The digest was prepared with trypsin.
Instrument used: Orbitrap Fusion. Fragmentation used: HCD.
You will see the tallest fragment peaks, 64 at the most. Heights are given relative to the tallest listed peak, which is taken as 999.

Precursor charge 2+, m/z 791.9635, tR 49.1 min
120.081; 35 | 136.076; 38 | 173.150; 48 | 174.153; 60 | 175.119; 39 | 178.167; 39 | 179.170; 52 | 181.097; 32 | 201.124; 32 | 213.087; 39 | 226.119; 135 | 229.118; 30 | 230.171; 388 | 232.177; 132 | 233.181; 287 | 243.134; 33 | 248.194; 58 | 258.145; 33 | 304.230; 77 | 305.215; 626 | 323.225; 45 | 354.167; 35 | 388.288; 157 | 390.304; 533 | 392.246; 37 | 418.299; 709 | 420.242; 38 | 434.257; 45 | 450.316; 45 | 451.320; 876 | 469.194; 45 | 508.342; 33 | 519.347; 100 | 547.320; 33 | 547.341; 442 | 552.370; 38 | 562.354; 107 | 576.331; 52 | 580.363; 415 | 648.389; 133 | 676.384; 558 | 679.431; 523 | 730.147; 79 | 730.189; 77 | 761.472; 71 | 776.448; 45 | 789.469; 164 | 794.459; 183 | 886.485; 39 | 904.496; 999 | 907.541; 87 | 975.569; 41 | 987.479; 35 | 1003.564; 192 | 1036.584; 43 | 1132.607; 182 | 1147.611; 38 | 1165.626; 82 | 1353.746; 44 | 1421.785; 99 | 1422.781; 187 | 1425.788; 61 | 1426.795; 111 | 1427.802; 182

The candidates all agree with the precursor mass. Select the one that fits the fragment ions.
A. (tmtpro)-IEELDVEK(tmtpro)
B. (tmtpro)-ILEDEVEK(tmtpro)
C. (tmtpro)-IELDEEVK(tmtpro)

Candidate A, (tmtpro)-IEELDVEK(tmtpro). Matches (b and y ions) = 14 for A, 8 for B and 8 for C.

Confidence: 0.99
Assigned peaks: 201.124 [LD-CO internal], 229.118 [LD internal], 243.134 [EL internal], 305.215 [intact tag], 390.304 [a1], 418.299 [b1], 451.320 [y1], 519.347 [a2], 547.341 [b2], 562.354 [y2-H2O], 580.363 [y2], 648.389 [a3], 676.384 [b3], 679.431 [y3], 761.472 [a4], 776.448 [y4-H2O], 789.469 [b4], 794.459 [y4], 886.485 [b5-H2O], 904.496 [b5], 907.541 [y5], 975.569 [a6], 1003.564 [b6], 1036.584 [y6], 1132.607 [b7], 1147.611 [y7-H2O], 1165.626 [y7]